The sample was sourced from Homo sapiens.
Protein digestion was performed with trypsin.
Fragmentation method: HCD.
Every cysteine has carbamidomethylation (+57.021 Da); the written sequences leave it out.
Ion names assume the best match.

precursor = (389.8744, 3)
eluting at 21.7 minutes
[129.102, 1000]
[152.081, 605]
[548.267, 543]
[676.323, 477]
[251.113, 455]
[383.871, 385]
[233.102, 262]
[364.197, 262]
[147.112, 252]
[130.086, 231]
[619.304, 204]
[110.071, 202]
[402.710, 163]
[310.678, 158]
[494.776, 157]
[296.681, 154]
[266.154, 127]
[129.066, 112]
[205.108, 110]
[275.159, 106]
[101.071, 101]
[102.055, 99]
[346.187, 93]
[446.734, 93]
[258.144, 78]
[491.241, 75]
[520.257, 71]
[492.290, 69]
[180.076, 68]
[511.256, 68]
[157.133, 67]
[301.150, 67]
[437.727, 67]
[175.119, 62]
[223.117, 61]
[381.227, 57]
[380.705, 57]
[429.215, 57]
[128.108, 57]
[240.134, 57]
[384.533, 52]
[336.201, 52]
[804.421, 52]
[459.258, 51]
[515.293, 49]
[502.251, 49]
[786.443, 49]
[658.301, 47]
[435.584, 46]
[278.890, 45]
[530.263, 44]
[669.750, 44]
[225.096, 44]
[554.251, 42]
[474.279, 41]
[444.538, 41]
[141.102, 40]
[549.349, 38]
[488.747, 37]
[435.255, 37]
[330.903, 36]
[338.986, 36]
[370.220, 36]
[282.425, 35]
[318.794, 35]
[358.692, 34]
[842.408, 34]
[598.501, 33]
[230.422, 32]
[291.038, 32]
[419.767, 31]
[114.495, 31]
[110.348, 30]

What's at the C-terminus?
K, that is, lysine.

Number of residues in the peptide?
It contains 11 residues.

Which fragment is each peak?
147.112 -> y1 +K, 491.241 -> y4 +TNE, 548.267 -> y5 +G, 619.304 -> y6 +A, 676.323 -> y7 +G, 804.421 -> y8 +K, 402.710 -> y8^2, 459.258 -> y9^2 +L, 494.776 -> y10^2 +A, 180.076 -> b1 +[+42.0106]-H, 251.113 -> b2 +A, 364.197 -> b3 +L, 492.290 -> b4 +K, 275.159 -> b5^2 +G, 310.678 -> b6^2 +A, 446.734 -> b9^2 +GTN, 511.256 -> b10^2 +E, 129.102 -> y1-18, 130.086 -> y1-17, 258.144 -> y2-18, 530.263 -> y5-18, 301.150 -> y6-18^2, 233.102 -> b2-18, 346.187 -> b3-18, 474.279 -> b4-18, 266.154 -> b5-18^2, 380.705 -> b8-18^2, 437.727 -> b9-18^2, 502.251 -> b10-18^2, 152.081 -> a1, 223.117 -> a2, 336.201 -> a3, 383.871 -> precursor-18^3, 101.071 -> internal-GA-28, 129.066 -> internal-GA, 102.055 -> E immonium, 110.071 -> H immonium

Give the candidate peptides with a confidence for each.
[+42.0106]-HALKGAGTNEK
Match confidence: confident, 99%
Other contenders: none

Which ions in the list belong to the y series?
y1, y4, y5, y6, y7, y8, y9 and y10.

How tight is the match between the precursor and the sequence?
The calculated value is m/z 389.8754, and the resulting error is -2.6 ppm.